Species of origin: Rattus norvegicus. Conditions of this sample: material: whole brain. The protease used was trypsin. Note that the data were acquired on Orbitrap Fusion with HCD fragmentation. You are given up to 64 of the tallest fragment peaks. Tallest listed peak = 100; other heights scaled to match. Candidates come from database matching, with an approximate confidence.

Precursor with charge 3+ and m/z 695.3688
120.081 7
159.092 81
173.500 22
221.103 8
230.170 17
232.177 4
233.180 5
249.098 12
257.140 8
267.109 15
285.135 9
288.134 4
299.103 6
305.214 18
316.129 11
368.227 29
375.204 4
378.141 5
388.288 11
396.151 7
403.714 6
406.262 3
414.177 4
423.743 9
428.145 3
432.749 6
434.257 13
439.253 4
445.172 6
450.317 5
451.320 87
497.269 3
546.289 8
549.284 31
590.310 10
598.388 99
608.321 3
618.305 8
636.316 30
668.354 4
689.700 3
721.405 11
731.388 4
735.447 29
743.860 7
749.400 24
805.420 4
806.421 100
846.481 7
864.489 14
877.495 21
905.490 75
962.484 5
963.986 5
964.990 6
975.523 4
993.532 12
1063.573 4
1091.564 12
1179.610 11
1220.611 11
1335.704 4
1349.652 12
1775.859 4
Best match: (+304.21)-EDSLGVWEEHFK(+304.21) (prob. 0.99)
Modified residues: a TMTpro tag on the N-terminus and a TMTpro tag on K12
Calculated mass: 2083.0872 Da
Intensity explained: 87%
Backbone bonds with an ion: 11 of 11
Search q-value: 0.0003
Source protein: Cytoplasmic linker associated protein 1 (Clasp1, F1LNQ9)
Position in protein: 1374-1385
Observed mass: 2083.085 Da
Explained peaks: {"imm(F)": 120.081, "imm(W)": 159.092, "int(EH-H2O)": 249.098, "int(HF-CO)": 257.140, "int(EH)": 267.109, "int(HF)": 285.135, "int(WE-CO)": 288.134, "intact tag": 305.214, "int(WE)": 316.129, "y3++": 368.227, "int(EEH-H2O)": 378.141, "int(EEH)": 396.151, "a1": 406.262, "int(EHF)": 414.177, "y4-H2O++": 423.743, "y4++": 432.749, "b1": 434.257, "int(WEE)": 445.172, "y1": 451.320, "y5++": 497.269, "b2": 549.284, "y6++": 590.310, "y2": 598.388, "a3": 608.321, "b3-H2O": 618.305, "b3": 636.316, "y8++": 668.354, "precursor-NH3+++": 689.700, "a4": 721.405, "b4-H2O": 731.388, "y3": 735.447, "b10++": 743.860, "b4": 749.400, "b5": 806.421, "y4-H2O": 846.481, "y4": 864.489, "a6": 877.495, "b6": 905.490, "y5-H2O": 975.523, "y5": 993.532, "a7": 1063.573, "b7": 1091.564, "y6": 1179.610, "b8": 1220.611, "y8": 1335.704, "b9": 1349.652}